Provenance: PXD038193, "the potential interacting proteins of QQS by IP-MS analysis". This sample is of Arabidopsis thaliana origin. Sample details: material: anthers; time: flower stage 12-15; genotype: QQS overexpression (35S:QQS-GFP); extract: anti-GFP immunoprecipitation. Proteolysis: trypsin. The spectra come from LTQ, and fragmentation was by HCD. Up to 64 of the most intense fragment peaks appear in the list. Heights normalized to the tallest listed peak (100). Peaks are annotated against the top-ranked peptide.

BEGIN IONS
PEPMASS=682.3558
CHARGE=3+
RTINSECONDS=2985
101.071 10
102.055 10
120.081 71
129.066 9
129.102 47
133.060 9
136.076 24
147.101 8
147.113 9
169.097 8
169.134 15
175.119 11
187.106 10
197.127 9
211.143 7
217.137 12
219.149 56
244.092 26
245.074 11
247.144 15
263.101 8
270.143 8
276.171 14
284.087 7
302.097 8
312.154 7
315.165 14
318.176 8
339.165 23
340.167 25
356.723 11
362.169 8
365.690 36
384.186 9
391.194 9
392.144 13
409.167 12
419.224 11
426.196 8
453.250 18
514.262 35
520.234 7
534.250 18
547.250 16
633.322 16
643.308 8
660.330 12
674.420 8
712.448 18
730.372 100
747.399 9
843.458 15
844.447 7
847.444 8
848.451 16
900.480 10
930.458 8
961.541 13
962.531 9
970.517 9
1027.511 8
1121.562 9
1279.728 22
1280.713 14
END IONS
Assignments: 730.372 is y7+; 129.102 is y1-H2O+; 365.690 is y7++; 244.092 is b3+; 136.076 is imm(Y); 534.250 is y5+; 547.250 is int PATNY; 633.322 is y6+; 843.458 is y8+; 660.330 is int PATNYL; 419.224 is y4+; 187.106 is y2-NH3+; 101.071 is a2+; 129.066 is b2+; 147.113 is y1+; 384.186 is int PATN; 391.194 is int NYL; 318.176 is y3+; 270.143 is int PAT; 312.154 is int PVD
Best match: GADVSLPATNYLIPVDTNGK
Confidence: 0.90
Chemical formula: C90H145N23O31; Monoisotopic mass: 2044.0477 Da; Intensity explained: 39%; Precursor neutral mass: 2044.046 Da; Residues the ladder does not order: G1-A2, V4-L12, N18-G19